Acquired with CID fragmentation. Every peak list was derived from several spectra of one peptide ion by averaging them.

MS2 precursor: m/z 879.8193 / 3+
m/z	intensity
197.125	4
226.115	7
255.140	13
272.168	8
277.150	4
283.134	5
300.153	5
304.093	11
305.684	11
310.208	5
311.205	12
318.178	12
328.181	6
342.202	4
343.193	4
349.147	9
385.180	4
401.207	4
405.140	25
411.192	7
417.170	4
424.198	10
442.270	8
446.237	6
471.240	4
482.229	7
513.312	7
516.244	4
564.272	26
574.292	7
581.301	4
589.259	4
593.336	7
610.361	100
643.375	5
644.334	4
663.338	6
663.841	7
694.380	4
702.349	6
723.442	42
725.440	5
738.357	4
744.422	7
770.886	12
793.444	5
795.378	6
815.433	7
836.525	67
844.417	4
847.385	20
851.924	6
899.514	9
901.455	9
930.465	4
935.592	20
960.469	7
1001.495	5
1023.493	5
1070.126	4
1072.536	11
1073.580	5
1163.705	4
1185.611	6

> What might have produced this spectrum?
GFLGAQQLDAALTGMDLVIIPAGLPR (almost certain)

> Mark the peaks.
- internal PAG, 226.12
- y2-NH3, 255.14
- y2, 272.17
- internal LDA, 300.15
- internal GMD, 304.09
- y6 2+, 305.68
- b3, 318.18
- internal DLV, 328.18
- internal ALTG, 343.19
- internal GAQQ, 385.18
- internal TGMD, 405.14
- internal GMDL, 417.17
- y4, 442.27
- b5, 446.24
- y5, 513.31
- b6, 574.29
- y6-NH3, 593.34
- y6, 610.36
- b7, 702.35
- y7, 723.44
- b8, 815.43
- y8, 836.53
- b9, 930.47
- y9, 935.59
- b10, 1001.50
- b11, 1072.54
- y11, 1163.71
- b12, 1185.61

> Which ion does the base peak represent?
The signal at m/z 610.361 corresponds to y6, namely the last 6 residues (PAGLPR), charge 1+.

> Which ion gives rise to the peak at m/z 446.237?
Ion: b5. m/z: 446.237. Corresponds to the first 5 residues (GFLGA), charge 1+.

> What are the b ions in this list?
b3, b5, b6, b7, b8, b9, b10, b11 and b12.